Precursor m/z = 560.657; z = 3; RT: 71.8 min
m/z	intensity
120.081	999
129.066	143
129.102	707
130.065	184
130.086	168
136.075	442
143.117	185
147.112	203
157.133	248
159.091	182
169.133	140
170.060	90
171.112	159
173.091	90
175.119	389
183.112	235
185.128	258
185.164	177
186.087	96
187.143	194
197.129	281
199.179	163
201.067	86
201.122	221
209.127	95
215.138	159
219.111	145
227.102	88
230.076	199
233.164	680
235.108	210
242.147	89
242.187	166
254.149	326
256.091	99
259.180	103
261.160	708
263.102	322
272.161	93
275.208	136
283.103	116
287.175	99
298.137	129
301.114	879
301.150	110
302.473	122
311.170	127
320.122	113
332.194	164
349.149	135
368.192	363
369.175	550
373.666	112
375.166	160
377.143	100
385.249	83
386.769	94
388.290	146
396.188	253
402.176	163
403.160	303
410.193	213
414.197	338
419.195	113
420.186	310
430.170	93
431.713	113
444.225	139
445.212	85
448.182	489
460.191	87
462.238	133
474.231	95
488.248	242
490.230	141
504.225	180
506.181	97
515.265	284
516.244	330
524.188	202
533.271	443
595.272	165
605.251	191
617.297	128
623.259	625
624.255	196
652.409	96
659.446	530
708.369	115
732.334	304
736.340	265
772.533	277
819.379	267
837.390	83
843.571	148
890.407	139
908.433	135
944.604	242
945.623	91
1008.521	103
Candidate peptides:
1. HGC[Nethylmaleimide]TVLTALGTILKK (0.99)
Formula: C75H130N20O21S
Share of listed intensity explained: 22%
Bonds covered: 9 of 14
Protein match: Myoglobin (Mb, Q9QZ76)
Protein's organism: Rattus norvegicus
Observed mass: 1678.949 Da
Peaks accounted for:
| m/z | ion |
|---|---|
| 129.10 | y1-H2O |
| 623.26 | b5 |
| 659.45 | y6 |
| 772.53 | y7 |
| 819.38 | b7-H2O |
| 736.34 | b6 |
| 944.60 | y9 |
| 410.19 | b7-H2O 2+ |
| 147.11 | y1 |
| 524.19 | b4 |
| 605.25 | b5-H2O |
| 130.09 | y1-NH3 |
| 843.57 | y8 |
| 388.29 | y3 |
| 890.41 | b8-H2O |
| 275.21 | y2 |
| 908.43 | b8 |
| 419.20 | b7 2+ |
| 506.18 | b4-H2O |
| 386.77 | y7 2+ |
| 837.39 | b7 |

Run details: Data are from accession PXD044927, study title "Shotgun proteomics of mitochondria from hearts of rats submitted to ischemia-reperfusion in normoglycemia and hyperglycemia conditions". Source species: Rattus norvegicus. Study of how hyperglycemia affects heart sensitivity to ischemia-reperfusion. Isolated rat hearts were perfused ex vivo with normoglycemic or hyperglycemic Krebs-Henseleit buffer and submitted to ischemia-reperfusion, and cardiac mitochondria were analysed by label-free shotgun proteomics. Conditions of this sample: material: cardiac mitochondria; treatment: ex vivo ischemia-reperfusion; medium: hyperglycemic Krebs-Henseleit buffer. Cleaved with trypsin. The instrument was Q Exactive HF.